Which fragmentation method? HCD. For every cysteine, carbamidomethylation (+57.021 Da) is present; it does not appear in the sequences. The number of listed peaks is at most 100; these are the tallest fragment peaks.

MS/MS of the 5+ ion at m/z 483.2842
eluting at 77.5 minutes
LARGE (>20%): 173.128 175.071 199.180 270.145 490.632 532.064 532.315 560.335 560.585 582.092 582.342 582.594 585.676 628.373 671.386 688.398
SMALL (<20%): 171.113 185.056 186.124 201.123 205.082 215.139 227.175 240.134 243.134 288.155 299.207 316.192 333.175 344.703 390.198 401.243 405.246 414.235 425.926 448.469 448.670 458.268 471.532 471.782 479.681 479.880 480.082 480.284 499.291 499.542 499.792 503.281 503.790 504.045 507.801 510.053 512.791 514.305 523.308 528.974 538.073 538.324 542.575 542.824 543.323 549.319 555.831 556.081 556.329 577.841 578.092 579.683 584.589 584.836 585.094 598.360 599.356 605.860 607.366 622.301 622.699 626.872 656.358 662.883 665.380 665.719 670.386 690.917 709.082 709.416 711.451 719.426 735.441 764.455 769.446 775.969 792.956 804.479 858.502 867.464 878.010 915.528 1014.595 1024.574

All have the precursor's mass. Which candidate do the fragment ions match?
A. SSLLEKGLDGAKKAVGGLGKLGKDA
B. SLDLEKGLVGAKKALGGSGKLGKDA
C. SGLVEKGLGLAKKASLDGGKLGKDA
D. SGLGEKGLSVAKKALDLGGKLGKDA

It is A, SSLLEKGLDGAKKAVGGLGKLGKDA. Matching b and y ions: 27 for A, 8 for B, 8 for C and 9 for D.

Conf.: 99%
Fragment ions:
205.082,y2
333.175,y3
390.198,y4
503.281,y5
316.192,y6++
688.398,y7
344.703,y7++
858.502,y9
915.528,y10
458.268,y10++
1014.595,y11
507.801,y11++
543.323,y12++
607.366,y13++
405.246,y13+++
735.441,y16++
490.632,y16+++
792.956,y17++
528.974,y17+++
878.010,y19++
585.676,y19+++
628.373,y20+++
671.386,y21+++
709.082,y22+++
448.469,y23^5
175.071,b2
288.155,b3
401.243,b4
670.386,y7-H2O
499.291,y11-NH3++
598.360,y13-H2O++
270.145,b3-H2O
479.681,prec-H2O^5
479.880,prec-NH3^5
299.207,int. KGL
414.235,int. KGLD
448.670,y23^5 isotope
480.082,prec-NH3^5 isotope
480.284,prec-NH3^5 2nd isotope
499.792,y11-NH3++ isotope
709.416,y22+++ isotope